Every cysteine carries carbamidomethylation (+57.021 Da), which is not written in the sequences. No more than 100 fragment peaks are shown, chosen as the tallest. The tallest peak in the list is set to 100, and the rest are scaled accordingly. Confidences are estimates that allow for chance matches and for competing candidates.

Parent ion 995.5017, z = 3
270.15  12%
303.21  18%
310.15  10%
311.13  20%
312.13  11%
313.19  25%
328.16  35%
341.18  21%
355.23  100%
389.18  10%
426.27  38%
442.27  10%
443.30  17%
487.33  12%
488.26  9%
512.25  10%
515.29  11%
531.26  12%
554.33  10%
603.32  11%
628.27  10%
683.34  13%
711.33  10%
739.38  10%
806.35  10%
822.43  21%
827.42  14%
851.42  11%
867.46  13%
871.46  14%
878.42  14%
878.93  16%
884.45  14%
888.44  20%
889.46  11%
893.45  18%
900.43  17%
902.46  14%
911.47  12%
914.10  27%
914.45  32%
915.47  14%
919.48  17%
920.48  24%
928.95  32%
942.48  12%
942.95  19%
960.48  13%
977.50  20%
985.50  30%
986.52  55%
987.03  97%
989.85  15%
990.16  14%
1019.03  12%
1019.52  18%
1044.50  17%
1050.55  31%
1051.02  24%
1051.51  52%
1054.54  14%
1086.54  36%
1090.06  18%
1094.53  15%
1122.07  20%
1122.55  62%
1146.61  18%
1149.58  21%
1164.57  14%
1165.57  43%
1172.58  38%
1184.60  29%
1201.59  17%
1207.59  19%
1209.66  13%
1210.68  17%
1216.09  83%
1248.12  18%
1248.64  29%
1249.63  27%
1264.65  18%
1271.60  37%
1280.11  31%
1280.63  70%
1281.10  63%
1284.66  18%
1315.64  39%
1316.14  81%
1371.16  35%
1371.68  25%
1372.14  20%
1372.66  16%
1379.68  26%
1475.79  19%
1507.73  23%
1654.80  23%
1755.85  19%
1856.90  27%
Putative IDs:
1) LIQAQSTAAMLTTFNEVDMGEVM(+15.99)ALRK, tentative, 60%
2) LIQAQSTAAMLTTFNEVDM(+15.99)GEVMALRK, doubtful, 35%
Annotation under the best match: 355.23 b3; 1216.09 y22(2+); 1316.14 y24(2+) isotope; 1051.51 y18(2+) isotope; 1165.57 y10; 1315.64 y24(2+); 1172.58 y21(2+); 426.27 b4; 1271.60 y23-NH3(2+); 1086.54 y19(2+); 328.16 QAQ internal; 1371.16 y25-NH3(2+); 928.95 y16(2+); 1050.55 y9; 1280.11 y23(2+); 985.50 y17(2+); 1856.90 y16; 1379.68 y25(2+); 313.19 IQA internal; 1051.02 y18(2+); 1654.80 y14; 1507.73 y13; 1755.85 y15; 1207.59 y22-NH3(2+); 303.21 y2; 1248.12 y23-CH4SO(2+); 1264.65 y11; 878.42 y15(2+); 1054.54 y19-CH4SO(2+); 867.46 b9-NH3; 487.33 y4; 554.33 b5

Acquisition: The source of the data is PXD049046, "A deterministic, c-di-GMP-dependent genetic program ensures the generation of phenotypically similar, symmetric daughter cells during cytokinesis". The origin of the sample is Myxococcus xanthus. Protease used: trypsin. Run on Orbitrap Exploris 480, fragmented with HCD.